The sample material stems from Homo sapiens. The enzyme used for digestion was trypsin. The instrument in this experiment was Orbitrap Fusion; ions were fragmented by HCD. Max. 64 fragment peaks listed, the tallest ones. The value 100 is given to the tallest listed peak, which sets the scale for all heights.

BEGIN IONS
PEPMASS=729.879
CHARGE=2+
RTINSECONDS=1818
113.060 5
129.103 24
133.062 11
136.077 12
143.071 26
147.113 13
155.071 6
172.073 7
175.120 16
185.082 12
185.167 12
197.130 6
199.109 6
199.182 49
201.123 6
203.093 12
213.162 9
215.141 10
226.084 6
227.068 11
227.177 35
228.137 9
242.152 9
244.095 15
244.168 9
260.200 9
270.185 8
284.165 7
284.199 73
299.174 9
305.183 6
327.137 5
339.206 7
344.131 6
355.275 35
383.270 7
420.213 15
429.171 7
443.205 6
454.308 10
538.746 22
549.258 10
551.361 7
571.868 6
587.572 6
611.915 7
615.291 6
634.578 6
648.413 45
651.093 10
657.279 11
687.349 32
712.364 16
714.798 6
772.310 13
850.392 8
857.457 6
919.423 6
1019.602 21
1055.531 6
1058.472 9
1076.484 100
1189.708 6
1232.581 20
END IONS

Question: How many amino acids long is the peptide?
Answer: Residue count: 14.

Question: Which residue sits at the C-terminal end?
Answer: The residue is lysine (K).

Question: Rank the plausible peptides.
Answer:
1. LIGVPESDVEN(deam)GTK, near certain, 98%

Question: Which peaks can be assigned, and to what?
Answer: 129.103 -> y1-H2O, 147.113 -> y1, 199.182 -> a2, 227.177 -> b2, 270.185 -> int. IGV, 284.199 -> b3, 305.183 -> y3, 355.275 -> a4, 383.270 -> b4, 420.213 -> y4, 538.746 -> y10 2+, 549.258 -> y5, 657.279 -> int. PESDVE, 850.392 -> y8, 1058.472 -> y10-H2O, 1076.484 -> y10, 1232.581 -> y12

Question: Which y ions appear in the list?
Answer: y1, y3, y4, y5, y8, y10 and y12.

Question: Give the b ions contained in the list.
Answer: b2, b3 and b4.